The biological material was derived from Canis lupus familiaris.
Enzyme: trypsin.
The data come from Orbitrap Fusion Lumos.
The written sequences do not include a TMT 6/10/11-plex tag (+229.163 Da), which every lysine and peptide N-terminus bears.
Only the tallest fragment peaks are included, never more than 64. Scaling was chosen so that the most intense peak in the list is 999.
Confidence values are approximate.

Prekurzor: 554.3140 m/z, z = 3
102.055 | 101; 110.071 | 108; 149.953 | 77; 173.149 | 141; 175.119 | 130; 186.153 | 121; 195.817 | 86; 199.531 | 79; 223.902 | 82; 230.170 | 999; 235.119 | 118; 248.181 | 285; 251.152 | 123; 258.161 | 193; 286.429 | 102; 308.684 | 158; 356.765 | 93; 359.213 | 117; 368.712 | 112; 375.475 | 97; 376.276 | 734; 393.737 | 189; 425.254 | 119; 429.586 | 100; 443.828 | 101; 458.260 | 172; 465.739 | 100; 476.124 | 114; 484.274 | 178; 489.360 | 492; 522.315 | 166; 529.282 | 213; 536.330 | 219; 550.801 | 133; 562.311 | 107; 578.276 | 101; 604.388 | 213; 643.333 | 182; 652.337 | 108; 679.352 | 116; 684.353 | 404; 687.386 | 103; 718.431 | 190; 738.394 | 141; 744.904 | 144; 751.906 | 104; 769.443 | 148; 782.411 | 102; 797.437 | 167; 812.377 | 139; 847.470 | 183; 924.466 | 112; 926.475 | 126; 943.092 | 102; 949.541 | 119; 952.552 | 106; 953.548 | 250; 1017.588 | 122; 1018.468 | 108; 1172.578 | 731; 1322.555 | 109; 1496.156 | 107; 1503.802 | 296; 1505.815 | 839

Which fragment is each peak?
376.276 y1+ +K, 489.360 y2+ +L, 604.388 y3+ +D, 718.431 y4+ +N, 847.470 y5+ +E, 1017.588 y7+ +GL, 359.213 b1+ +E, 258.161 b2++ +R, 529.282 b7++, 1172.578 b8+ +D, 643.333 b9++ +L, 684.353 b4-NH3+, 797.437 b5-NH3+, 926.475 b6-NH3+, 578.276 b8-NH3++, 102.055 E immonium, 230.170 whole tag

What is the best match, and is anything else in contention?
EREGLENDLK
Estimated probability: 99%

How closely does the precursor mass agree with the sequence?
From the calculated m/z, 554.3139, an error of +0.3 ppm follows.

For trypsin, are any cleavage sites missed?
1; cleavage was missed after R2.

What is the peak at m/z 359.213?
The ion observed at m/z 359.213 is b1+. It represents the first residue (E), charge 1+.

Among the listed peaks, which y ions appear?
y1, y2, y3, y4, y5 and y7.